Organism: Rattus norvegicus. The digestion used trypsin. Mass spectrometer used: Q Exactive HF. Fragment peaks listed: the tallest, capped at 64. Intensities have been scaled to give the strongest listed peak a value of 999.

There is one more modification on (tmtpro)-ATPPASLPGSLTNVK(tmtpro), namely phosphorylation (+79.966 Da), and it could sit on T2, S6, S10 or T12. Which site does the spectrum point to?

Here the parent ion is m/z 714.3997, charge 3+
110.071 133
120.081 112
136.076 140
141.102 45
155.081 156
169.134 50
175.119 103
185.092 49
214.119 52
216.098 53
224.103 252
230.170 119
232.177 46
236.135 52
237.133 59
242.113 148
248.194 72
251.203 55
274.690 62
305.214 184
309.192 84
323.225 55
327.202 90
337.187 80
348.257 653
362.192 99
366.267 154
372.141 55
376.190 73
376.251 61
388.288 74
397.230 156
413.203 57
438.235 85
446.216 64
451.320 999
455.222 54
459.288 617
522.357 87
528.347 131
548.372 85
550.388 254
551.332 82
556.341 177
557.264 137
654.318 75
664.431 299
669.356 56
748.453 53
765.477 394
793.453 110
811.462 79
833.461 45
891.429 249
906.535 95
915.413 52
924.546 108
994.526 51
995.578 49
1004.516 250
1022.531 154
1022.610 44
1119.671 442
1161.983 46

Supporting ion data: b2 at 557.264 and b3 at 654.318. Fit: T2, not S6. The signal assigned to b2 at 557.264, b7 at 1022.531 and y8 at 1119.671 is compatible with T2 and not with S10. Take y4 at 765.477, b7 at 1022.531 and y8 at 1119.671: this evidence fits T2 and not T12. (tmtpro)-AT(ph)PPASLPGSLTNVK(tmtpro), modified at T2.

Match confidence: 99%
Interpreted peaks:
451.320 → y1
550.388 → y2
664.431 → y3
765.477 → y4
1022.610 → y7
1119.671 → y8
376.251 → b1
557.264 → b2
654.318 → b3
1022.531 → b7
748.453 → y4-17
551.332 → y8-18^2
459.288 → b2-98
556.341 → b3-98
811.462 → b6-98
891.429 → b6-18
924.546 → b7-98
1004.516 → b7-18
348.257 → a1
994.526 → a7
155.081 → int. PG
214.119 → int. NV
216.098 → int. TN
224.103 → int. PGS-18
242.113 → int. PGS
305.214 → whole tag